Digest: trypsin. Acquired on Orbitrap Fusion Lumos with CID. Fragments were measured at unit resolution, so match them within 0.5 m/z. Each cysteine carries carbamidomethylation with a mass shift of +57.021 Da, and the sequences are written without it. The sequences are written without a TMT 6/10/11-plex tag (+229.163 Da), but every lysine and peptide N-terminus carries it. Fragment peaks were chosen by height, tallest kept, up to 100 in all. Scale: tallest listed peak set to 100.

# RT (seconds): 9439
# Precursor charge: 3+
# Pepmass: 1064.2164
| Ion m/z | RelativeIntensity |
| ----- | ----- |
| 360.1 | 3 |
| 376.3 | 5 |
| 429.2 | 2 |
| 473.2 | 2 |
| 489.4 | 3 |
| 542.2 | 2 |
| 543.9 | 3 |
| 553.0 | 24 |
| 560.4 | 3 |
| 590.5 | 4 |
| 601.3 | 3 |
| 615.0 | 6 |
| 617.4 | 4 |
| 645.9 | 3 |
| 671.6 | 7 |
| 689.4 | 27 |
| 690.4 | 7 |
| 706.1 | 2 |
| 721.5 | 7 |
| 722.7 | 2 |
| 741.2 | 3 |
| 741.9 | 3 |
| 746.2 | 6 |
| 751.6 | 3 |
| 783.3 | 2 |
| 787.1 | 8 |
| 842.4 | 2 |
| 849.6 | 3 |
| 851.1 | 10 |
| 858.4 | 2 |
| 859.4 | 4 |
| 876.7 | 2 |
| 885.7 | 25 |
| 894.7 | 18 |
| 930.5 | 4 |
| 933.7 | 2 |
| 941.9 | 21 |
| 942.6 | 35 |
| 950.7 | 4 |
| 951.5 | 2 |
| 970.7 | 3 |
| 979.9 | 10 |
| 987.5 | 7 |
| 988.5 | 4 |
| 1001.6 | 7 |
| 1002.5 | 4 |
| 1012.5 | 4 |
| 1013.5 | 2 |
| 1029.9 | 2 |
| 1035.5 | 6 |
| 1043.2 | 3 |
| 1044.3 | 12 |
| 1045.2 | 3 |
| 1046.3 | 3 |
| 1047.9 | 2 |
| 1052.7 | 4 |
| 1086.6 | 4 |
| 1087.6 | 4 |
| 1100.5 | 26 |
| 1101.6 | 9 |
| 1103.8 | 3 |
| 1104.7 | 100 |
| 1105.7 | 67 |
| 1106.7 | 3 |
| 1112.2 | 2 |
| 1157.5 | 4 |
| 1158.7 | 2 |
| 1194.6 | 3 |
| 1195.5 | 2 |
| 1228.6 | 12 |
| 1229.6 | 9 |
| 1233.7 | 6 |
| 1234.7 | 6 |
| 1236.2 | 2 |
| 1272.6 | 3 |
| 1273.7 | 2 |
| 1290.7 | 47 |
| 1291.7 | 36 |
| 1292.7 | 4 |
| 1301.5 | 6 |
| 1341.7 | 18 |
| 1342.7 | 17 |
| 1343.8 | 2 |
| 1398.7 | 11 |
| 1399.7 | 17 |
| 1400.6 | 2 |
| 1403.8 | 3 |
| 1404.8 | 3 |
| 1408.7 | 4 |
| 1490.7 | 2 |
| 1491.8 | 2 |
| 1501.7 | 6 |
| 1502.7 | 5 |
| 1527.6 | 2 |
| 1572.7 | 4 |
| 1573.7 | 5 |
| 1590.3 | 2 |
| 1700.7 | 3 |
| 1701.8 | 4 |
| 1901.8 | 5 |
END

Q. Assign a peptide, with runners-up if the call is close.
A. AQMEPGSAVGALCAQSIGEPGTQMTLK (confident)

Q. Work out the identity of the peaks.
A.
376.3: y1
489.4: y2
590.5: y3
721.5: y4
849.6: y5
1104.7: y8
553.0: y8++
1233.7: y9
617.4: y9++
1290.7: y10
645.9: y10++
1403.8: y11
1490.7: y12
429.2: b2
560.4: b3
689.4: b4
930.5: b7
1001.6: b8
1100.5: b9
1157.5: b10
1228.6: b11
1341.7: b12
1501.7: b13
751.6: b13++
1572.7: b14
1700.7: b15
851.1: b15++
894.7: b16++
979.9: b18++
1044.3: b19++
1087.6: y8-NH3
885.7: b16-H2O++
941.9: b17-H2O++
1399.7: b26-H2O++ or b26-NH3++
690.4: b4 M+1
722.7: y4 M+1
1002.5: b8 M+1
1101.6: b9 M+1
1105.7: y8 M+1
1158.7: b10 M+1
1229.6: b11 M+1
1234.7: y9 M+1
1291.7: y10 M+1
1342.7: b12 M+1
1404.8: y11 M+1
1491.8: y12 M+1
1502.7: b13 M+1

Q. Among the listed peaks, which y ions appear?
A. y1, y2, y3, y4, y5, y8, y9, y10, y11 and y12.

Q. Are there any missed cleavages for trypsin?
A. None.

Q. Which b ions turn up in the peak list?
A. b2, b3, b4, b7, b8, b9, b10, b11, b12, b13, b14, b15, b16, b18 and b19.

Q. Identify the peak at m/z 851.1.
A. m/z 851.1 is assigned as b15++, that is, the first 15 residues (AQMEPGSAVGALCAQ), charge 2+.